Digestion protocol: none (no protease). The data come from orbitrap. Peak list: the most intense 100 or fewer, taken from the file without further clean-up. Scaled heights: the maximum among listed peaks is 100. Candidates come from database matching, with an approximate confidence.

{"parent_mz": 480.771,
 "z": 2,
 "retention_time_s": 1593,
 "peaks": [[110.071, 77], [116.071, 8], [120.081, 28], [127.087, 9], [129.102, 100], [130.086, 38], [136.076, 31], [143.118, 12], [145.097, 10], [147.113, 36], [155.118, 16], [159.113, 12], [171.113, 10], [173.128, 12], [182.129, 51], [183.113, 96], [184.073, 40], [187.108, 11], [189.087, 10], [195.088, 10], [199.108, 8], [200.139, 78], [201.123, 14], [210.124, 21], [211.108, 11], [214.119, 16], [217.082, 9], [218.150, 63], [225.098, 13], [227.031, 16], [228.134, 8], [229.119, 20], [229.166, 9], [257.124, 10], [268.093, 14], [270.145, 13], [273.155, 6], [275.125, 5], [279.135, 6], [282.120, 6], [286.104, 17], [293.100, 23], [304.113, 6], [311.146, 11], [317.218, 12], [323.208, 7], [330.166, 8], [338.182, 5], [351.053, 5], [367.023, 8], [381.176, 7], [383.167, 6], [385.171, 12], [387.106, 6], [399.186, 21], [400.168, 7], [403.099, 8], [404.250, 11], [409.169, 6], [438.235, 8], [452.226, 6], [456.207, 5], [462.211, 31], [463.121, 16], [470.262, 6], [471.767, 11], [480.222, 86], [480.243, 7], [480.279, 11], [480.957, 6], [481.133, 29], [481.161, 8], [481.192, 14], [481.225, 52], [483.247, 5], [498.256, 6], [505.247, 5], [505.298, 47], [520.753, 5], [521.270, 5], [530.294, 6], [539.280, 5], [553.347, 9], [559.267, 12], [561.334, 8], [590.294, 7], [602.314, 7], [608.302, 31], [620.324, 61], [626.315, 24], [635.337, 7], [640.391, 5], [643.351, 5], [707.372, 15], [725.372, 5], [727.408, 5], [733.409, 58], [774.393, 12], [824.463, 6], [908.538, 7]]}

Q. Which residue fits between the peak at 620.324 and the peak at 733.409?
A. Gap 113.085: leucine or isoleucine (L/I), residue mass 113.084.

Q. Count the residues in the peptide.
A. It contains 9 residues.

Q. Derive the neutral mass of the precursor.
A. With 1.00728 as the proton mass, (m/z − 1.00728) × 2 = 959.527 Da.

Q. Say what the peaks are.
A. y1 147.113, y2 218.150, y3 317.218, y4 404.250, y5 505.298, y6 620.324, y7 733.409, b2 228.134, y1-H2O 129.102, y1-NH3 130.086, y2-NH3 201.123, y6-H2O 602.314, b2-H2O 210.124, b2-NH3 211.108, b3-H2O 323.208, b4-H2O 438.235, b5-H2O 539.280, b6-H2O 626.315, a2 200.139, prec-H2O++ 471.767, DTS-H2O internal 286.104, DTS internal 304.113, LDT internal 330.166

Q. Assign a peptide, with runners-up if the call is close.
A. QVLDTSVAK
Probability: 99%

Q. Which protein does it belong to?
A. Retroelement silencing factor 1 (RESF1, Q9HCM1), residues 382 to 390.

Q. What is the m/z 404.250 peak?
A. The signal at m/z 404.250 is annotated y4: the last 4 residues (SVAK), charge 1+.

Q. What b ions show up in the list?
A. b2.

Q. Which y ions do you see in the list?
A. y1, y2, y3, y4, y5, y6 and y7.